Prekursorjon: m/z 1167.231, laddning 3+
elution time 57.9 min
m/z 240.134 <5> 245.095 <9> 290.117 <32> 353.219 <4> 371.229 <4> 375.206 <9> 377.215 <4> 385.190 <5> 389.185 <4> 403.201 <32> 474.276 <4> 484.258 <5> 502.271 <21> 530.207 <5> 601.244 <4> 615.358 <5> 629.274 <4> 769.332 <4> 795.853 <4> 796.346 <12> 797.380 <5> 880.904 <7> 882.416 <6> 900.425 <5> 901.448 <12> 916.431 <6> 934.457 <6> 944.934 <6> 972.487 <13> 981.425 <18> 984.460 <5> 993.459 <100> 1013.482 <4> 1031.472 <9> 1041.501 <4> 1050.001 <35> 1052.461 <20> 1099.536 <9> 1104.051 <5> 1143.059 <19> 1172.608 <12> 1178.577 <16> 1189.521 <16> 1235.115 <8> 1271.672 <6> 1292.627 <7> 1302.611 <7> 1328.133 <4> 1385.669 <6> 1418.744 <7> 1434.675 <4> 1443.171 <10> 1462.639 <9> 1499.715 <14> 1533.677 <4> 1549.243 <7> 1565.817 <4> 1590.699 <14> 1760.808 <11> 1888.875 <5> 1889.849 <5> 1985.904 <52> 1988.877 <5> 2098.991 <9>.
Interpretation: SAMIVLDDADLASVLPGAGLGAC[Carbamidomethyl]LHAGQGC[Carbamidomethyl]AMTTR
Chance of being right: 99%
Mods: carbamidomethylation on C23 and carbamidomethylation on C30
Explained intensity: 78%
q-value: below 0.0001
Source protein: Aldehyde dehydrogenase (FRAAL0315, Q0RTV7)
Protein positions: 270-304
Precursor neutral mass: 3498.671 Da
Residues whose order the peaks leave open: S1-M3, G17-A18, G19-L20, C23-L24, G27-Q28, G29-M32, T33-R35
Explained peaks: y20^2+ (993.459), y20 (1985.904), y21^2+ (1050.001), b3 (290.117), b4 (403.201), b5 (502.271), y10 (1052.461), y23^2+ (1143.059), y9 (981.425), y24^2+ (1178.577), y11 (1189.521), y15 (1590.699), y30^2+ (1499.715), y7 (796.346), y17 (1760.808), y29^2+ (1443.171), y21 (2098.991), a4 (375.206), y13 (1462.639), y22^2+ (1099.536), b10 (1031.472), y25^2+ (1235.115), y26^2+ (1292.627), y17^2+ (880.904), y31^2+ (1549.243), y19^2+ (944.934), y28^2+ (1385.669), b5-H2O (484.258), b4-H2O (385.190), y19 (1888.875), y20-H2O^2+ (984.460), b6 (615.358), int. LASV (371.229), a5 (474.276), y14 (1533.677), y3 (377.215), y27^2+ (1328.133), y15^2+ (795.853)

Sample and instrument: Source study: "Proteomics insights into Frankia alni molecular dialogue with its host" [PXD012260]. The sample was obtained from Frankia alni ACN14a. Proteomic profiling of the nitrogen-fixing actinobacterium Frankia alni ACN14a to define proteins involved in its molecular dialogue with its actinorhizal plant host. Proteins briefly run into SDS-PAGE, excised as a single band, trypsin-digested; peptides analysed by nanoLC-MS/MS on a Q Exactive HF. Digestion was done with trypsin.